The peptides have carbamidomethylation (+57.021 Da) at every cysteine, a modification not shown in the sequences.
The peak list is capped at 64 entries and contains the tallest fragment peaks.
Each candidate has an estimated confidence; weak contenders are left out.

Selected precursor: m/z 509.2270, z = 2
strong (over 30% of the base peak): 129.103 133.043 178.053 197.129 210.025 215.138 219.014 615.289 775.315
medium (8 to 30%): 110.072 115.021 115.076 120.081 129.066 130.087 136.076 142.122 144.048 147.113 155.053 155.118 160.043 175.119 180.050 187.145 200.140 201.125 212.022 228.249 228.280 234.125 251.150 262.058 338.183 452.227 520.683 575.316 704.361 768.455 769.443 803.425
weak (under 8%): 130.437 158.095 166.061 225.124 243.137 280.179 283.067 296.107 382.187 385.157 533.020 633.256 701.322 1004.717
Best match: EICYNYR
Probability correct: 99%
PTMs: only the fixed ones | Monoisotopic mass: 1016.4386 Da | Precursor mass error: +0.9 ppm | Intensity explained: 29% | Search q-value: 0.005 | Order not shown by the fragments: E1-I2
Fragment assignments: immonium C(cam) (133.043); immonium Y (136.076); y1-NH3 (158.095); y1 (175.119); a2 (215.138); b2-H2O (225.124); b2 (243.137); y2 (338.183); b3-H2O (385.157); y3 (452.227); y4 (615.289); y5 (775.315)

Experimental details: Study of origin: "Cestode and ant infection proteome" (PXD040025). The sample under study is from Temnothorax nylanderi. Cleavage enzyme: trypsin. MS2 spectra: HCD, acquired on Q Exactive HF.